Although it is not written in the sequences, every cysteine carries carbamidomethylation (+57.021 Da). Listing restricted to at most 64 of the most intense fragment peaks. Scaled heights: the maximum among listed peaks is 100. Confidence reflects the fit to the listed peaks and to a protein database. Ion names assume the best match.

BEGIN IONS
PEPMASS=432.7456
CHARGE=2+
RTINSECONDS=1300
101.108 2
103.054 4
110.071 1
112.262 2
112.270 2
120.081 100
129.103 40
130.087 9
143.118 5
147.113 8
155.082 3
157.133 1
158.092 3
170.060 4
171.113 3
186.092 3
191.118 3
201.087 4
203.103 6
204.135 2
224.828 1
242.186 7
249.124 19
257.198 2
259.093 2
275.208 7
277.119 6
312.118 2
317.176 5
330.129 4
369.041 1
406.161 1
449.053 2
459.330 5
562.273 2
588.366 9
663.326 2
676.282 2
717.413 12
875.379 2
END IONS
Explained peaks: 101.11 (Imm-K), 120.08 (Imm-F), 129.10 (y1-H2O), 130.09 (y1-NH3), 147.11 (y1), 201.09 (int. EA), 242.19 (int. LK), 249.12 (a2), 257.20 (y2-H2O), 259.09 (int. EE), 275.21 (y2), 277.12 (b2), 312.12 (int. EEA-H2O), 330.13 (int. EEA), 406.16 (b3), 459.33 (y4), 588.37 (y5), 717.41 (y6)
Putative peptide: FEEALKK
Estimated confidence: 99%
Mods: none
Mass error: +1.6 ppm
Intensity explained: 80%
Bond coverage: 5 of 6
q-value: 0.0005
Order taken from the database: A4-L5

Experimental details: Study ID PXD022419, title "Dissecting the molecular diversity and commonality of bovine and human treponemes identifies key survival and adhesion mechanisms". Experimental condition: organism: Treponema pedis; material: cell pellet. The peptides result from digestion with trypsin. The mass spectrometer used for acquisition was Q Exactive.